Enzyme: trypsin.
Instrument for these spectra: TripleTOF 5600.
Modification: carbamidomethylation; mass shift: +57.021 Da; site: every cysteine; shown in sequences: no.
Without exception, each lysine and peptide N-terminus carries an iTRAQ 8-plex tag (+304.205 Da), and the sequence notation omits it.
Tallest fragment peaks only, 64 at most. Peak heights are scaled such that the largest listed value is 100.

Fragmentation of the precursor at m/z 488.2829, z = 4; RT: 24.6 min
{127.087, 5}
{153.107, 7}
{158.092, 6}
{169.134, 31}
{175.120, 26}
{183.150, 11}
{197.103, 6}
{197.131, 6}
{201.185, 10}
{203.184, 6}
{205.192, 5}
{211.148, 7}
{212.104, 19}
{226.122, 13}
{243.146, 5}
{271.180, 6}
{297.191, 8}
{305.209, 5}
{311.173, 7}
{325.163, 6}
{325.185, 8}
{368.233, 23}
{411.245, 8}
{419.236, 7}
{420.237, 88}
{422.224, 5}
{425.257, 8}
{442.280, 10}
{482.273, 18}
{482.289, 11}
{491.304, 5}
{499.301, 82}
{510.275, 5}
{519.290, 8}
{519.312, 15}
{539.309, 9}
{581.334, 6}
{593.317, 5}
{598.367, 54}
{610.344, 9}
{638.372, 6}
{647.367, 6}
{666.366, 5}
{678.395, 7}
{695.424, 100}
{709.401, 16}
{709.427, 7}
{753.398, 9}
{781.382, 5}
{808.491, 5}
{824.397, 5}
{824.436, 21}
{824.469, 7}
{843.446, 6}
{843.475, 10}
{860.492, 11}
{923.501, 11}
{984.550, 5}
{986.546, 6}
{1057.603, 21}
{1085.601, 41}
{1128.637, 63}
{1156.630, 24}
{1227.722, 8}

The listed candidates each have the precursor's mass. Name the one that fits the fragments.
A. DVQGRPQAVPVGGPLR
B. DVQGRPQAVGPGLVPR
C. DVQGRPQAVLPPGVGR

(A)

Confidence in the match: confident, 99%
Interpreted peaks: y1-NH3 (158.092), internal VP-CO (169.134), y1 (175.120), internal VP (197.131), internal GGP (212.104), internal PQ (226.122), y2-NH3 (271.180), internal PVGG (311.173), y3-NH3 (368.233), b1 (420.237), y4-NH3 (425.257), y4 (442.280), y5-NH3 (482.273), a2 (491.304), y5 (499.301), b2 (519.312), y6-NH3 (581.334), y6 (598.367), b3 (647.367), y7-NH3 (678.395), y7 (695.424), b5-NH3 (843.475), b5 (860.492), a7 (1057.603), b7 (1085.601), b8 (1156.630)